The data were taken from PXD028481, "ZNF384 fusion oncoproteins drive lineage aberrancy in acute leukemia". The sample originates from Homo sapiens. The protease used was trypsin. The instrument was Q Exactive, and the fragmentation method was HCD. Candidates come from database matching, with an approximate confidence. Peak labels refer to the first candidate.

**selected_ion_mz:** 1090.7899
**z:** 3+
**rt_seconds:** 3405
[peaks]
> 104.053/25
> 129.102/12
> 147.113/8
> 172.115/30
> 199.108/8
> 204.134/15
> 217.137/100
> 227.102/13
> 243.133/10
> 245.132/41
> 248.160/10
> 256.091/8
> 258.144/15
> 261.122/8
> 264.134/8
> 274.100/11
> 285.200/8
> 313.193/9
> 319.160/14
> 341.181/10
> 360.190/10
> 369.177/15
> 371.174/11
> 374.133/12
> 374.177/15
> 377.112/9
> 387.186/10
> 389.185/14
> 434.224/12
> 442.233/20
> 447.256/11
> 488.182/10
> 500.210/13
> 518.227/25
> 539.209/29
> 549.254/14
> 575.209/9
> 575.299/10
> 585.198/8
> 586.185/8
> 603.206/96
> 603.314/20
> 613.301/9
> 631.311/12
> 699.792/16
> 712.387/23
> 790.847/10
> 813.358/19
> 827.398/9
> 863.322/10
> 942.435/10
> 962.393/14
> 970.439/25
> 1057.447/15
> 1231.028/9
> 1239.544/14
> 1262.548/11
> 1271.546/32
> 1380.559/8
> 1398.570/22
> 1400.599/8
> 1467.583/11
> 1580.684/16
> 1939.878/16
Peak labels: imm M at 104.053, y(1)-H2O at 129.102, y(1) at 147.113, int PE-CO at 199.108, y(2) at 204.134, a(2) at 217.137, int PE at 227.102, int LE at 243.133, b(2) at 245.132, int SGL at 258.144, int PY at 261.122, y(3) at 319.160, int PYV at 360.190, b(3) at 374.177, int M[+15.9949]ND at 377.112, int LESG at 387.186, y(4) at 447.256, int PEM[+15.9949]N at 488.182, b(5)-H2O at 500.210, b(5) at 518.227, int PEM[+15.9949]ND at 603.206, a(6) at 603.314, b(6)-H2O at 613.301, b(6) at 631.311, y(12)++ at 699.792, y(14)-H3PO4++ at 790.847, y(7) at 827.398, y(8) at 942.435, y(16)-NH3++ at 962.393, y(17)-H3PO4++ at 970.439, y(9) at 1057.447, y(22)-H3PO4++ at 1271.546, y(12)-H2O at 1380.559, y(12) at 1398.570, y(13)-H3PO4 at 1467.583, y(14)-H3PO4 at 1580.684, y(17)-H3PO4 at 1939.878
Proposed peptides:
* MLESGLPEM[+15.9949]NDPYVLS[+79.9663]PEDDDDHQKDGK - very likely
* MLESGLP[+15.9949]EMNDPYVLS[+79.9663]PEDDDDHQKDGK - long shot
The doubt is over which residue is modified.
PTMs: oxidation on M9 and phosphorylation on S16
Chemical formula: C133H205N34O56PS2
Mass error: +1.9 ppm
Bonds covered: 12 of 27
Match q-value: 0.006
Organism: Homo sapiens
Neutral mass: 3269.348 Da